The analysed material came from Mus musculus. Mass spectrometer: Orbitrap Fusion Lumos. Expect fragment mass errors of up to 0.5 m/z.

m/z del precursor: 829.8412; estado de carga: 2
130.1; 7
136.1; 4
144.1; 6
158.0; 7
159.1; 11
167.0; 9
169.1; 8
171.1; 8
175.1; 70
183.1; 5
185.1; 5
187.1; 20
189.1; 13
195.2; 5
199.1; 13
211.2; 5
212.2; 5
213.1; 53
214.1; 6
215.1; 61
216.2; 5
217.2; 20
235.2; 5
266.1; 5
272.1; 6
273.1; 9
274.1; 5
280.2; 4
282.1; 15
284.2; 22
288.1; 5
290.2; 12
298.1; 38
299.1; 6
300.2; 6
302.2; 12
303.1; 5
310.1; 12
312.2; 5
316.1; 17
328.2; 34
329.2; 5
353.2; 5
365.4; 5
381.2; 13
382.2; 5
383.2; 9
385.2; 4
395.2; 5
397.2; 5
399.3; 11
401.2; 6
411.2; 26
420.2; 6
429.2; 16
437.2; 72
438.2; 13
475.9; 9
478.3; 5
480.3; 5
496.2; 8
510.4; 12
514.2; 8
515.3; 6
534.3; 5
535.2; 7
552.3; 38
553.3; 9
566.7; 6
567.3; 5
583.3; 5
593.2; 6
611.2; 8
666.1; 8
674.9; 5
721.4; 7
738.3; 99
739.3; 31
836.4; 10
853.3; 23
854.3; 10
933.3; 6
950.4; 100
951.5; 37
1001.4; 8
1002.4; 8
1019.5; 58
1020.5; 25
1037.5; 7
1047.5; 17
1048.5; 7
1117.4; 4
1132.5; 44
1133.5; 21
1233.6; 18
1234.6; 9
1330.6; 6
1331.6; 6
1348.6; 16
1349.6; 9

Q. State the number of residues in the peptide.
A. 13 residues in total.

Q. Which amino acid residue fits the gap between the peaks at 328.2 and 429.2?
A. The residue matching the gap of 101.0 is threonine (T), residue mass 101.0.

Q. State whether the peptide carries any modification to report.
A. Yes, this peptide has acetylation on the N-terminus and phosphorylation on S6.

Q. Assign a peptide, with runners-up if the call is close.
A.
1) [+42.0106]-AVDTLS[+79.9663]PDWDFDR (confidence 99%)

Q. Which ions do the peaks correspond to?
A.
y(7) 950.4
y(5) 738.3
y(3) 437.2
y(1) 175.1
y(8)-H3PO4 1019.5
b(2) 213.1
y(9)-H3PO4 1132.5
y(4) 552.3
y(7) M+1 951.5
b(3) 328.2
y(5) M+1 739.3
b(4)-H2O 411.2
y(8)-H3PO4 M+1 1020.5
y(6) 853.3
y(9)-H3PO4 M+1 1133.5
y(10)-H3PO4 1233.6
y(11)-H3PO4 1348.6
b(4) 429.2
y(3) M+1 438.2
y(2) 290.2
b(3)-H2O 310.1
y(8)-H3PO4++ 510.4
imm W 159.1
y(6) M+1 854.3
y(6)-NH3 836.4
y(10)-H3PO4 M+1 1234.6
y(4) M+1 553.3
y(2)-NH3 273.1
y(11)-H3PO4 M+1 1349.6
y(7)++ 475.9
b(6)-H3PO4 611.2
a(5) 514.2
y(5)-NH3 721.4
y(1)-NH3 158.0
y(4)-NH3 535.2
a(3) 300.2
y(2)-H2O 272.1
y(3)-NH3 420.2
y(7)-NH3 933.3
a(4) 401.2
b(2)-H2O 195.2
y(4)-H2O 534.3
a(2) 185.1
y(11)-H3PO4++ 674.9
y(8) 1117.4